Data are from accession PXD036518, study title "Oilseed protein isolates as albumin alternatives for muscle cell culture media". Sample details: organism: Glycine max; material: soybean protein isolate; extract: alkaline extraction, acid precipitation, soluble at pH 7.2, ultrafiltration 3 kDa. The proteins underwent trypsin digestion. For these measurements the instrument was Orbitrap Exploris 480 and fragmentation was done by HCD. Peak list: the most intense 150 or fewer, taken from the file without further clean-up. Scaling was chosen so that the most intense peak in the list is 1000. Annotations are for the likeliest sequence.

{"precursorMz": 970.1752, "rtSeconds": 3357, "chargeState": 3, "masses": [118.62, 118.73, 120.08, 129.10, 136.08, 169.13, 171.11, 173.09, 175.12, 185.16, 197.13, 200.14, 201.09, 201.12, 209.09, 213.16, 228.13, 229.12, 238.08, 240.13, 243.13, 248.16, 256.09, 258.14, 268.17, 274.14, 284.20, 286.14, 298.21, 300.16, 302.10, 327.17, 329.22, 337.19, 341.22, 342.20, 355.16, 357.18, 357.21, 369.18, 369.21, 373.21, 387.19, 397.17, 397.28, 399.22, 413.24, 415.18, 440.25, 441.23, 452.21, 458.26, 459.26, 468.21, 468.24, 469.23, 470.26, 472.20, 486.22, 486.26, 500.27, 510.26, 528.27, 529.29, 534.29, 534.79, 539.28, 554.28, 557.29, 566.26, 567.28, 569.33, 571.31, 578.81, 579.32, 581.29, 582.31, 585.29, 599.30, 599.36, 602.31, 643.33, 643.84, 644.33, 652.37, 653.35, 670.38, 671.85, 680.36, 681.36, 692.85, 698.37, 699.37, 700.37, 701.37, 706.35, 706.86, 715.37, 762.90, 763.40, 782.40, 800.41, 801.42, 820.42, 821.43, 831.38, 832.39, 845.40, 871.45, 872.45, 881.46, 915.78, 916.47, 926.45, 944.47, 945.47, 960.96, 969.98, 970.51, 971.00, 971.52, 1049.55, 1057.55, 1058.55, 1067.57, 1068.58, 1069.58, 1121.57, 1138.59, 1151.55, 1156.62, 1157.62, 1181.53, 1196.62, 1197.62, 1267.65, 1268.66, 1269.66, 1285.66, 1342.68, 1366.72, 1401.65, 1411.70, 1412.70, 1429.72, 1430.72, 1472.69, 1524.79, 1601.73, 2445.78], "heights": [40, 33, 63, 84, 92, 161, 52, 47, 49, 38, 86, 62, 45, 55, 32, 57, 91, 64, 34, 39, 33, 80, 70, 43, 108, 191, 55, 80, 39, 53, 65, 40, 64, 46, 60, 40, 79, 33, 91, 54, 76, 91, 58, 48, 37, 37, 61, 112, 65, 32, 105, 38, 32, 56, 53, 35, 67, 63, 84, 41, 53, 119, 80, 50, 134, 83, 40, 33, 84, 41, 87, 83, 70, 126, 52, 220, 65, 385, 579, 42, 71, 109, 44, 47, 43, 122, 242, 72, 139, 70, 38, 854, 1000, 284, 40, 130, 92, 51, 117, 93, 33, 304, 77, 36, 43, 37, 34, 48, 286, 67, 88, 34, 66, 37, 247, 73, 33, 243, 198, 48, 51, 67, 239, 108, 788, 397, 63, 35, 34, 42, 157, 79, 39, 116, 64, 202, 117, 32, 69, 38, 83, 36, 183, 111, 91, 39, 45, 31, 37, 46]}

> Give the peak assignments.
248.16,y(2) +TK
602.31,y(6)
699.37,y(7) +P
800.41,y(8) +T
871.45,y(9) +A
1067.57,y(11) +PV
534.29,y(11)++
1196.62,y(12) +E
1267.65,y(13) +A
1366.72,y(14) +V
201.12,b(2) +IS
258.14,b(3) +G
357.21,b(4) +V
458.26,b(5) +T
845.40,b(10)
944.47,b(11) +V
1057.55,b(12) +I
1156.62,b(13) +V
1285.66,b(14) +E
1342.68,b(15) +G
1429.72,b(16) +S
129.10,y(1)-H2O
173.09,y(3)-H2O++
585.29,y(6)-NH3
681.36,y(7)-H2O
782.40,y(8)-H2O
1049.55,y(11)-H2O
240.13,b(3)-H2O
440.25,b(5)-H2O
1411.70,b(16)-H2O
1524.79,b(17)-H2O
329.22,a(4)
916.47,a(11)
169.13,int. PV-CO
171.11,int. VA
185.16,int. VI-CO
197.13,int. PV
201.09,int. AE
213.16,int. VI
229.12,int. VE
268.17,int. PVA
284.20,int. LVA
286.14,int. VEG
300.16,int. VAE
337.19,int. PPAA
342.20,int. IVE
355.16,int. PAAD
369.21,int. PVAT
387.19,int. VTGE
399.22,int. IVEG
413.24,int. LVAE
452.21,int. PPAAD
534.79,y(11)++ isotope
700.37,y(7) isotope
801.42,y(8) isotope
872.45,y(9) isotope
945.47,b(11) isotope
1058.55,b(12) isotope
1068.58,y(11) isotope
1069.58,y(11) 2nd isotope
1157.62,b(13) isotope
1197.62,y(12) isotope
1268.66,y(13) isotope
1269.66,y(13) 2nd isotope
1412.70,b(16)-H2O isotope
1430.72,b(16) isotope

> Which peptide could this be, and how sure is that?
ISGVTGEGSGVIVEGSLVAEPVATPPAADTK
Confidence in the match: near certain, 99%
Competing matches: none

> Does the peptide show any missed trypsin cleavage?
No missed sites.

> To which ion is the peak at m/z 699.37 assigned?
The peak at m/z 699.37 is y(7): the last 7 residues (PPAADTK), charge 1+.